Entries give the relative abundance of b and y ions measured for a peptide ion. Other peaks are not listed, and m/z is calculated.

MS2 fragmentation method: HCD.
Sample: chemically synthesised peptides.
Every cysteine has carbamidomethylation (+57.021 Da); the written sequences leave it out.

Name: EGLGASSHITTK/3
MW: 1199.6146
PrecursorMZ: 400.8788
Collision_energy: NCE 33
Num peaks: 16
147.113 67 y_1
187.071 19 b_2
248.160 39 y_2
300.179 49 y_5++
343.695 40 y_6++
349.208 66 y_3
387.211 100 y_7++
422.730 38 y_8++
451.241 98 y_9++
462.292 50 y_4
507.783 3 y_10++
599.351 41 y_5
686.383 45 y_6
773.415 70 y_7
844.452 4 y_8
901.474 19 y_9

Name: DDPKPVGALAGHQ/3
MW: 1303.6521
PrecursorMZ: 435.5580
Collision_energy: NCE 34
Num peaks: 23
147.076 20 y_1
206.601 4 y_4++
231.061 25 b_2
263.143 11 y_5++
284.135 47 y_2
328.114 3 b_3
341.157 47 y_3
390.698 1 b_8++
412.194 100 y_4
425.233 11 y_9++
456.209 3 b_4
489.280 4 y_10++
525.278 32 y_5
537.806 4 y_11++
553.262 4 b_5
596.315 6 y_6
652.330 2 b_6
653.337 23 y_7
709.352 13 b_7
752.405 4 y_8
780.389 13 b_8
849.458 27 y_9
893.473 1 b_9

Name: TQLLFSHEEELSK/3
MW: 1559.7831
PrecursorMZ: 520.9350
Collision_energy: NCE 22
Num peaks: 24
147.113 1 y_1
230.114 26 b_2
234.145 1 y_2
343.198 5 b_3
347.229 1 y_3
414.224 1 b_7++
436.211 1 y_7++
456.282 1 b_4
476.271 1 y_4
478.745 1 b_8++
479.727 3 y_8++
553.262 13 y_9++
603.350 1 b_5
605.314 1 y_5
607.788 1 b_10++
609.804 23 y_10++
666.346 100 y_11++
707.846 1 b_12++
730.375 5 y_12++
734.357 1 y_6
871.416 1 y_7
958.448 1 y_8
1105.516 1 y_9
1214.569 1 b_10

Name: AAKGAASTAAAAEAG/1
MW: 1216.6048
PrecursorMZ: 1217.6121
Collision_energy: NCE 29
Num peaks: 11
399.235 14 b_5
470.272 32 b_6
557.304 17 b_7
658.352 39 b_8
729.389 75 b_9
800.426 90 b_10
871.463 91 b_11
942.500 86 b_12
1071.543 100 b_13
1075.538 17 y_13
1142.580 78 b_14

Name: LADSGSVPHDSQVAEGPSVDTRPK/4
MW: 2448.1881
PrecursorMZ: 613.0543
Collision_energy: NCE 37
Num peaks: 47
147.113 2 y_1
185.128 49 b_2
244.166 11 y_2
251.161 3 y_4++
300.155 15 b_3
308.674 1 y_5++
358.208 3 y_6++
386.203 1 y_11+++
387.187 3 b_4
400.267 4 y_3
401.725 2 y_7++
444.209 1 b_5
450.251 37 y_8++
478.762 30 y_9++
501.314 100 y_4
531.241 1 b_6
533.744 1 b_11++
543.283 4 y_10++
574.952 1 y_16+++
578.801 3 y_11++
597.773 3 b_12++
607.303 2 y_17+++
616.341 54 y_5
628.336 1 y_12++
630.309 1 b_7
715.410 28 y_6
735.881 1 y_14++
793.394 2 y_15++
802.442 43 y_7
824.384 1 b_17++
861.924 4 y_16++
899.495 43 y_8
910.450 14 y_17++
956.516 49 y_9
959.984 1 y_18++
979.448 2 b_10
1032.011 1 y_20++
1066.480 3 b_11
1075.527 1 y_21++
1085.559 24 y_10
1156.596 16 y_11
1194.539 4 b_12
1255.664 3 y_12
1293.607 1 b_13
1364.644 1 b_14
1470.755 2 y_14
1585.782 2 y_15

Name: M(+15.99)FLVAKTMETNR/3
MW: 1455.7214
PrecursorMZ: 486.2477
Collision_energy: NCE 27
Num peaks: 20
175.119 12 y_1
289.162 5 y_2
295.111 26 b_2
325.650 3 y_5++
376.174 6 y_6++
390.210 15 y_3
408.195 27 b_3
440.221 29 y_7++
475.740 51 y_8++
507.264 4 b_4
519.252 43 y_4
525.274 75 y_9++
578.301 4 b_5
581.816 100 y_10++
650.293 34 y_5
655.350 35 y_11++
751.340 50 y_6
807.443 5 b_7
879.435 10 y_7
950.472 11 y_8

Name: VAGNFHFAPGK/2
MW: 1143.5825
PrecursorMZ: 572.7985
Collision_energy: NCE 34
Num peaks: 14
147.113 54 y_1
171.113 63 b_2
204.134 39 y_2
301.187 100 y_3
372.224 31 y_4
402.214 12 y_7++
487.746 29 y_9++
519.293 18 y_5
523.264 50 y_10++
656.352 33 y_6
773.373 14 b_7
844.410 11 b_8
974.484 27 y_9
1045.521 15 y_10

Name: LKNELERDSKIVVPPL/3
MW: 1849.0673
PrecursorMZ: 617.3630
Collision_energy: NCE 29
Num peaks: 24
132.102 1 y_1
229.155 42 y_2
242.186 8 b_2
326.207 100 y_3
356.229 2 b_3
425.276 2 y_4
485.272 1 b_4
499.767 1 b_8++
543.283 1 b_9++
607.330 8 b_10++
663.872 10 b_11++
683.409 1 y_12++
713.407 18 b_12++
727.398 1 b_6
747.930 3 y_13++
762.941 34 b_13++
804.951 6 y_14++
811.467 7 b_14++
868.999 1 y_15++
883.500 1 b_7
998.527 2 b_8
1085.559 1 b_9
1213.654 1 b_10
1326.738 1 b_11

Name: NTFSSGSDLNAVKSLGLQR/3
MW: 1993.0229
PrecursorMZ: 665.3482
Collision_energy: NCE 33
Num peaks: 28
175.119 9 y_1
216.098 41 b_2
303.178 4 y_2
363.166 10 b_3
401.251 5 y_7++
416.262 4 y_3
450.198 1 b_4
450.785 1 y_8++
473.283 21 y_4
486.303 1 y_9++
543.325 8 y_10++
586.367 12 y_5
599.867 18 y_11++
657.380 9 y_12++
673.399 55 y_6
700.896 11 y_13++
729.407 33 y_14++
772.923 55 y_15++
801.494 51 y_7
816.439 100 y_16++
889.973 51 y_17++
900.562 32 y_8
940.497 1 y_18++
971.600 27 y_9
1085.643 28 y_10
1198.727 6 y_11
1313.754 4 y_12
1457.807 2 y_14

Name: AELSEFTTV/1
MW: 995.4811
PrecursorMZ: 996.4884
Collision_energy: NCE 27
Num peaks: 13
201.087 34 b_2
219.134 35 y_2
314.171 58 b_3
320.182 17 y_3
401.203 32 b_4
467.250 38 y_4
530.246 92 b_5
596.293 14 y_5
677.314 100 b_6
683.325 15 y_6
778.362 87 b_7
796.409 15 y_7
879.409 34 b_8

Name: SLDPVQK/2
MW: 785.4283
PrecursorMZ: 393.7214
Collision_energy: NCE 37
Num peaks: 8
147.113 18 y_1
201.123 55 b_2
236.150 8 y_4++
275.171 66 y_2
316.150 8 b_3
374.240 24 y_3
471.293 100 y_4
586.320 21 y_5

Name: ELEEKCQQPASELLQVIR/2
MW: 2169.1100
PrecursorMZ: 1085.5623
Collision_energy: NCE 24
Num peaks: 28
175.119 19 y_1
243.134 3 b_2
288.203 9 y_2
372.177 4 b_3
387.271 13 y_3
501.219 9 b_4
515.330 11 y_4
628.414 9 y_5
629.314 10 b_5
741.498 10 y_6
789.345 11 b_6
835.456 28 y_14++
870.541 5 y_7
899.978 28 y_15++
917.403 14 b_7
957.573 9 y_8
964.499 15 y_16++
1021.041 10 y_17++
1045.462 46 b_8
1125.663 100 y_10
1213.552 6 b_10
1253.721 21 y_11
1381.780 16 y_12
1541.810 30 y_13
1655.795 5 b_14
1783.853 3 b_15
1882.922 3 b_16
1996.006 7 b_17

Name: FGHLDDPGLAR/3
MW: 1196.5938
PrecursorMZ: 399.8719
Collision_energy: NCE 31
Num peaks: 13
175.119 39 y_1
246.156 35 y_2
257.161 42 y_5++
285.637 4 b_5++
342.156 26 b_3
343.151 12 b_6++
359.240 41 y_3
416.262 100 y_4
455.240 7 b_4
513.314 41 y_5
570.267 15 b_5
685.294 40 b_6
839.368 7 b_8